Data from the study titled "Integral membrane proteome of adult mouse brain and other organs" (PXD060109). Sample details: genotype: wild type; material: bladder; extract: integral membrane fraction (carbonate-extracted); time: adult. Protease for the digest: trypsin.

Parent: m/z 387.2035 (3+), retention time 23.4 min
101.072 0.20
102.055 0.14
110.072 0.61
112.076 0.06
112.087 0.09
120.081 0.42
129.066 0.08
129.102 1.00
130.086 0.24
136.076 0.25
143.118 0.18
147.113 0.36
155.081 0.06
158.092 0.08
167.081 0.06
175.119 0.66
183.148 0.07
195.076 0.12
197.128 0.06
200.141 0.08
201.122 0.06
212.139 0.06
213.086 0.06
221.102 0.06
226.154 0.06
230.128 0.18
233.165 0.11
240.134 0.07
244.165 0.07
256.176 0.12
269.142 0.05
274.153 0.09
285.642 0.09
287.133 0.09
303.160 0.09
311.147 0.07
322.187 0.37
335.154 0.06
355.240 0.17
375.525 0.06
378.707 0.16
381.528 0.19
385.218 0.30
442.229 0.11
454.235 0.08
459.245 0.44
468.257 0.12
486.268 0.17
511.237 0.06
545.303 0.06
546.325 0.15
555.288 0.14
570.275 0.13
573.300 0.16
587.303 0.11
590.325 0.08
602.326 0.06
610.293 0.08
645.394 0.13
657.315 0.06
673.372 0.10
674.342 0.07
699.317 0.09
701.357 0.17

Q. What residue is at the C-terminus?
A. R = arginine.

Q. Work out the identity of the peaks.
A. 101.072 Q immonium, 102.055 E immonium, 110.072 H immonium, 112.087 R-NH3 immonium, 120.081 b2-NH3²⁺, 158.092 y1-NH3, 175.119 y1, 230.128 y3²⁺, 256.176 b2, 285.642 y4-NH3²⁺, 322.187 y2, 381.528 prec-NH3³⁺, 385.218 b3, 459.245 y3, 468.257 b4-H2O, 486.268 b4, 545.303 a5, 555.288 b5-H2O, 570.275 y4-NH3, 573.300 b5, 587.303 y4, 657.315 y5-NH3, 674.342 y5, 701.357 b6

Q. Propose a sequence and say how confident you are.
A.
1) RVETSQHFR (very strong)

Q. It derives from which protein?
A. Lamina-associated polypeptide 2, isoforms beta/delta/epsilon/gamma (Tmpo, Q61029), residues 260 to 268.

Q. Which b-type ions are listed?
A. b2, b3, b4, b5 and b6.

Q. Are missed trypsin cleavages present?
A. 1 altogether: after R1.